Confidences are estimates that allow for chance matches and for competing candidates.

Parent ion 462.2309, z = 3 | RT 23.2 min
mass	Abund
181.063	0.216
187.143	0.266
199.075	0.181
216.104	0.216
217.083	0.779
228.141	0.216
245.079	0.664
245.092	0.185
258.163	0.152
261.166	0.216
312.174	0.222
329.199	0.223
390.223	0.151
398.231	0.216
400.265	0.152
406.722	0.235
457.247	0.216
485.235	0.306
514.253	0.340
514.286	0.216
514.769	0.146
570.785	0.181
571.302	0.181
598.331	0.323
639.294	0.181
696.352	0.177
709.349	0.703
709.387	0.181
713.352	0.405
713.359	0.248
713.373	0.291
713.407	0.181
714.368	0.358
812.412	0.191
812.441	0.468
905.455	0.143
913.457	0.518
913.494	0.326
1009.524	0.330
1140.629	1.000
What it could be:
  DEINTVDLSHNK	0.99
Mods: none
Precursor error: +5.7 ppm
Explained intensity: 48%
Backbone bonds with an ion: 8 of 11
Precursor neutral mass: 1383.671 Da
Residues whose order the peaks leave open: D1-E2, S9-H10, N11-K12
Fragment matches: 261.17 (y2) | 485.24 (y4) | 598.33 (y5) | 713.36 (y6) | 812.41 (y7) | 406.72 (y7++) | 913.46 (y8) | 457.25 (y8++) | 514.25 (y9++) | 1140.63 (y10) | 570.79 (y10++) | 245.08 (b2) | 696.35 (y6-NH3) | 1009.52 (y9-H2O) | 217.08 (a2)

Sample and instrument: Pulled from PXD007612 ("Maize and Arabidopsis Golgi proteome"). The study covers Arabidopsis thaliana and Zea mays. The study compares the proteomes of ER and Golgi membranes isolated by flotation centrifugation from etiolated maize coleoptiles and young Arabidopsis leaves, focusing on cell wall synthesis enzymes. Maize Golgi membranes were further separated by free-flow electrophoresis into fractions to examine how the proteins are distributed across them. Enzyme used for proteolysis: trypsin. Run on TripleTOF 5600.